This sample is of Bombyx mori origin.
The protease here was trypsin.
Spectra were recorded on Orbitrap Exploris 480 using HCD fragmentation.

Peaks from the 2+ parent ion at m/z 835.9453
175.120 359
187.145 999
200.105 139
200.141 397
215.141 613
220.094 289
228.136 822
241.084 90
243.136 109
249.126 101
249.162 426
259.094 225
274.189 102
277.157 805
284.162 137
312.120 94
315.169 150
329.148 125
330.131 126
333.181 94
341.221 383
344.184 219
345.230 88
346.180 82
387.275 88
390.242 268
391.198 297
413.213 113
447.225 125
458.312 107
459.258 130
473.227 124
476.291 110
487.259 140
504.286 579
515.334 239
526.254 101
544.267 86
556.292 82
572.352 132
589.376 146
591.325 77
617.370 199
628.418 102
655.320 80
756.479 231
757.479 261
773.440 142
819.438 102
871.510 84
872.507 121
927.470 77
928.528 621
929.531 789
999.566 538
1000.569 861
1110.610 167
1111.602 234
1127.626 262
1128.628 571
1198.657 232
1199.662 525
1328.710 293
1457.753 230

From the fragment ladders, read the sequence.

For precursor m/z 835.9453 and charge 2+: neutral mass 1669.876 Da.

y series (read from the C-terminus; start 19.018, water plus a proton):
y1 175.120: +156.102 = R
y2 274.189: +99.069 = V
y3 387.275: +113.086 = L/I
y4 458.312: +71.037 = A
y5 515.334: +57.022 = G
y6 628.418: +113.084 = L/I
y7 756.479: +128.061 = Q
y8 871.510: +115.031 = D
y9 928.528: +57.018 = G
y10 999.566: +71.038 = A
y11 1127.626: +128.060 = Q
y12 1198.657: +71.031 = A
Intact peptide (MH+) less the final y ion: 472.23 = an unassigned stretch

The b series goes from the N-terminus, and its starting value is a proton (1.007):
b2 215.141: +214.134 = a mass that would fit L/I + T
b3 344.184: +129.043 = E
b4 473.227: +129.043 = E
b5 544.267: +71.040 = A

Together the steps give [214.134 Da]EEAQAGDQLGALVR, with each open stretch written as its mass. Read L as L or I.

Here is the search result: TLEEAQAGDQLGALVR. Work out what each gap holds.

- TL: calculated 214.132, observed 214.134
Its calculated mass is 1669.864 Da, and the precursor gives 1669.876.

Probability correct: 99%
Fragment matches: 175.120: y1, 187.145: a2, 215.141: b2, 274.189: y2, 312.120: internal-EEA-H2O, 329.148: internal-EAQ, 330.131: internal-EEA, 341.221: internal-GALV, 344.184: b3, 387.275: y3, 458.312: y4, 473.227: b4, 515.334: y5, 526.254: b5-H2O, 544.267: b5, 591.325: y12-NH3 2+, 628.418: y6, 756.479: y7, 871.510: y8, 928.528: y9, 999.566: y10, 1127.626: y11, 1198.657: y12